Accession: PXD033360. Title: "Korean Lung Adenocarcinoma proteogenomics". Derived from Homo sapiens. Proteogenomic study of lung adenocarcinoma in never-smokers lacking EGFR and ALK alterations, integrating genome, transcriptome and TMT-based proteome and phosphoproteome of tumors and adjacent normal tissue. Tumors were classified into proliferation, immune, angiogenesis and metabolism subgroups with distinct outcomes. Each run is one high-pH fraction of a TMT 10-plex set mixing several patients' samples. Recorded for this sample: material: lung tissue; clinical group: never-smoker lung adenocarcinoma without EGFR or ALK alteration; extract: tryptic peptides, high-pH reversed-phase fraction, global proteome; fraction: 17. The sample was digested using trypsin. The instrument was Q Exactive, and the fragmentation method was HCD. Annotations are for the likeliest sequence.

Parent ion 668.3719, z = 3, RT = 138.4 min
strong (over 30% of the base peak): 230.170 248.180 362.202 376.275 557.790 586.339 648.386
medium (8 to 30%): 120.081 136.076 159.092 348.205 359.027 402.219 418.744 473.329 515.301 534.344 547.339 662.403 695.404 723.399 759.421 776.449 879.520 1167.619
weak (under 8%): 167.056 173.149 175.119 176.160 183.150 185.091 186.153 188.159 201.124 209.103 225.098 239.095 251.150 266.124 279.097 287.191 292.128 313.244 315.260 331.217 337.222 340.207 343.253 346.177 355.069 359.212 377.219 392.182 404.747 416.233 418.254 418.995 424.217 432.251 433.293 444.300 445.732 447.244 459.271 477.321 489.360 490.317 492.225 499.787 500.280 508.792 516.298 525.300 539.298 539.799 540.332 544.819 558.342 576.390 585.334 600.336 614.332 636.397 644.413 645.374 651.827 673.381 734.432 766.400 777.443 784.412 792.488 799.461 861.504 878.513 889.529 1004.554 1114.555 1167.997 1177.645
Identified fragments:
136.076  immonium Y
209.103  int. AH
230.170  intact tag
251.150  int. HI
279.097  int. YD
287.191  b1
362.202  b5²⁺
376.275  y1
392.182  int. IYD
402.219  b2
418.744  b6²⁺
490.317  y2
500.280  b7²⁺
515.301  b3
547.339  y3
557.790  b8²⁺
558.342  a4
586.339  b4
614.332  b9²⁺
648.386  y4
695.404  a5
723.399  b5
759.421  y5-NH3
776.449  y5
889.529  y6
1004.554  y7
1167.619  y8
Putative IDs:
1) (+229.16)-GDIAHIYDIQTGNK(+229.16), probability 0.99
PTMs: a TMT 6/10/11-plex tag on the N-terminus and a TMT 6/10/11-plex tag on K14
Cleavages seen: 13 of 13
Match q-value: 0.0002
Source protein: DDB1- and CUL4-associated factor 1 (DCAF1, Q9Y4B6)
Protein positions: 1197-1210
Neutral mass: 2002.094 Da